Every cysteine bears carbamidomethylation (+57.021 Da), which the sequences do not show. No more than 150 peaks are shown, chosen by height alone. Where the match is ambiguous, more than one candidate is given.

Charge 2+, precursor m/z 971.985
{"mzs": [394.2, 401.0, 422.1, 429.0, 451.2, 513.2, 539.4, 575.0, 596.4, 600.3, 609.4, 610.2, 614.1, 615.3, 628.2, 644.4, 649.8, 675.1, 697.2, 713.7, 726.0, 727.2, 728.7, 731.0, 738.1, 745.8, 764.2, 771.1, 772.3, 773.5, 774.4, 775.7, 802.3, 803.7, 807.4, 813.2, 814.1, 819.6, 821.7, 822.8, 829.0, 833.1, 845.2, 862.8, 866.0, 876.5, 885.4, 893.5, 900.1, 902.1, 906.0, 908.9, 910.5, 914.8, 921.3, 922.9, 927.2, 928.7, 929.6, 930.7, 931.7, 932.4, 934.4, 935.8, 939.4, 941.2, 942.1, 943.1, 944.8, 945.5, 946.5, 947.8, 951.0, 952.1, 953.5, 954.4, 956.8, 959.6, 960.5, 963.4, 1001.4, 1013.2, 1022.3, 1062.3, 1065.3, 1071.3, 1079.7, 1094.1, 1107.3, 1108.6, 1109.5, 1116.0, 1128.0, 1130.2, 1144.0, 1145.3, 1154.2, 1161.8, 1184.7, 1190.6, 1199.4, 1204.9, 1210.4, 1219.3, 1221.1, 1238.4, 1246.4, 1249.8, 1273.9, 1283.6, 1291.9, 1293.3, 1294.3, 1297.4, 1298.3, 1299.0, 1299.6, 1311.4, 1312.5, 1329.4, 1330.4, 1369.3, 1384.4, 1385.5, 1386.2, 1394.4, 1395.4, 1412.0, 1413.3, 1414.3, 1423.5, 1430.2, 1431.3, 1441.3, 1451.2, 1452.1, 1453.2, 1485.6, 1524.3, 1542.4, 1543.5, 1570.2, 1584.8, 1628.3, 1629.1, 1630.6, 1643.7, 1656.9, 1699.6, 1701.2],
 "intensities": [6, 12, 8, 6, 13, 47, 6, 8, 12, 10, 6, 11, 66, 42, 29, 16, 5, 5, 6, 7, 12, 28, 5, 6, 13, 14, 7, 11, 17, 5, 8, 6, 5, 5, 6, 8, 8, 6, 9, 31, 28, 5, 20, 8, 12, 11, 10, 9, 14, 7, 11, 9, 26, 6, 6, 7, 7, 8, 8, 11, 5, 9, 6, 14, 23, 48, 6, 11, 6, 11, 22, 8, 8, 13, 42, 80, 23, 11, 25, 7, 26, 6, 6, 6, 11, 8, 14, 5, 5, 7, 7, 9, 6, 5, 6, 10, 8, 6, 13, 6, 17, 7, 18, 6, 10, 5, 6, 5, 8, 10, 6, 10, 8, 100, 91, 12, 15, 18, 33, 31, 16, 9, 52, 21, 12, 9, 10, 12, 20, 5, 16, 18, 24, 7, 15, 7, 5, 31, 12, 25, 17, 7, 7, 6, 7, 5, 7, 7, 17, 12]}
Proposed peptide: ADLTGTSPDEQTITPTAPK
Certainty: confident
Also possible: none
PTMs: none; Explained intensity: 31%; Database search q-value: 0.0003; Source protein: Ubiquinol oxidase (KP509_06G017600, A0A8T2UG32); Protein positions: 83-101; Species: Ceratopteris richardii; Observed mass: 1941.955 Da; Residues the ladder does not order: A1-L3, P8-T12, P15-A17, P18-K19
Peak identities: b4 401.0 | y5 513.2 | y6 614.1 | b7-H2O 628.2 | y7 727.2 | y16²⁺ 822.8 | y12 1297.4 | y12 iso1 1298.3 | b13-H2O 1311.4 | b13-NH3 1312.5 | b13 1329.4 | b13 iso1 1330.4 | y13 1384.4 | y13 iso1 1385.5 | y14 1485.6 | y15 1542.4 | y15 iso1 1543.5 | y16 1643.7 | b17 1699.6

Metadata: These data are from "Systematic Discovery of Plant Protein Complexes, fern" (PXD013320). The sample analysed here came from Ceratopteris richardii. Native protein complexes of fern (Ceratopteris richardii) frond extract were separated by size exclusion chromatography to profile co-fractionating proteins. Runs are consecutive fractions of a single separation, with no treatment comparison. Experimental condition: run type: fraction series; material: frond extract; extract: native extract, size exclusion chromatography. Peptides were generated by digestion with trypsin. What were the spectra measured on? Orbitrap Fusion. Expect fragment mass errors of up to 0.5 m/z.